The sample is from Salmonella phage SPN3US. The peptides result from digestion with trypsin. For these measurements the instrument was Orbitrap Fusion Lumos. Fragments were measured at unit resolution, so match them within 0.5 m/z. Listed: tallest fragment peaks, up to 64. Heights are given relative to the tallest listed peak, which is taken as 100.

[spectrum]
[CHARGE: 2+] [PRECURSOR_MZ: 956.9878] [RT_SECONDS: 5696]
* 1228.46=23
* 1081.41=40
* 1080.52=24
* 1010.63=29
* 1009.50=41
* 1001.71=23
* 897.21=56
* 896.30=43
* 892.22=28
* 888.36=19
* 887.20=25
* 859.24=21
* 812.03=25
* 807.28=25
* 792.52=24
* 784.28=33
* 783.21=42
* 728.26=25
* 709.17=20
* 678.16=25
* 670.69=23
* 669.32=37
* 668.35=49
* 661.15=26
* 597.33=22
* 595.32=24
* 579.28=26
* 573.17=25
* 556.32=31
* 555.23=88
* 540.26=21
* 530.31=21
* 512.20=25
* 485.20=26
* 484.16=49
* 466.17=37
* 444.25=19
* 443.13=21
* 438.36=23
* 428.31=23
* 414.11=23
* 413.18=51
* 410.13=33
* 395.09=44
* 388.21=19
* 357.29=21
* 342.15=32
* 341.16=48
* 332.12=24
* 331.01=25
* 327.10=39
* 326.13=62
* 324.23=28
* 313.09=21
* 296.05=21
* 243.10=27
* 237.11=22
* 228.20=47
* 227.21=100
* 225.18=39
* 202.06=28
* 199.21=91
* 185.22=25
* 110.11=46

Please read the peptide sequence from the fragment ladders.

With a charge of 2+, the precursor at m/z 956.9878 amounts to 1911.961 Da as a neutral molecule.

With water plus a proton (19.018) as the starting point, the y ladder from the C-terminus reads:
y? 326.13: +307.11 = a gap that fits C(+57.02) + F, or C(+57.02) + M(+15.99) (order open)
y? 413.18: +87.05 = S
y? 484.16: +70.98 = A
y? 555.23: +71.07 = A
y? 668.35: +113.12 = L/I
y? 783.21: +114.86 = D
y? 896.30: +113.09 = L/I
y? 1009.50: +113.20 = L/I
y? 1080.52: +71.02 = A
Delta (MH+ - last y): 832.45 = a gap of unknown composition

b ions, from the N-terminus, starting at a proton (1.007):
b2 227.21: +226.20 = a gap that fits E + P, or L/I + L/I (order open)
b3 341.16: +113.95 = N
b4 428.31: +87.15 = S

Between the cleavages of b 428.31 and y 1080.52, by the precursor mass: 405.15 = a gap of unknown composition

Combined: [gap 226.20]NS[gap 405.15]ALLDLAAS[gap 307.11]. These steps give only the mass of each gap. I and L are not distinguished.

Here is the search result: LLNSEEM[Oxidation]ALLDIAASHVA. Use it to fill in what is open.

LL weighs 226.168, for the gap of 226.20.
EEM[Oxidation] weighs 405.121, for the gap of 405.15.
HVA weighs 307.164, for the gap of 307.11.
Whole peptide: calculated 1911.961 Da, measured 1911.961.

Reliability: high
Interpreted peaks: 110.11 imm. H | 199.21 a(2) | 227.21 b(2) | 313.09 a(3) | 324.23 b(3)-NH3 | 326.13 y(3) | 341.16 b(3) | 410.13 b(4)-H2O | 413.18 y(4) | 428.31 b(4) | 484.16 y(5) | 540.26 b(5)-NH3 | 555.23 y(6) | 556.32 y(6)+i | 668.35 y(7) | 783.21 y(8) | 896.30 y(9) | 1009.50 y(10) | 1010.63 y(10)+i | 1080.52 y(11) | 1228.46 b(11)-NH3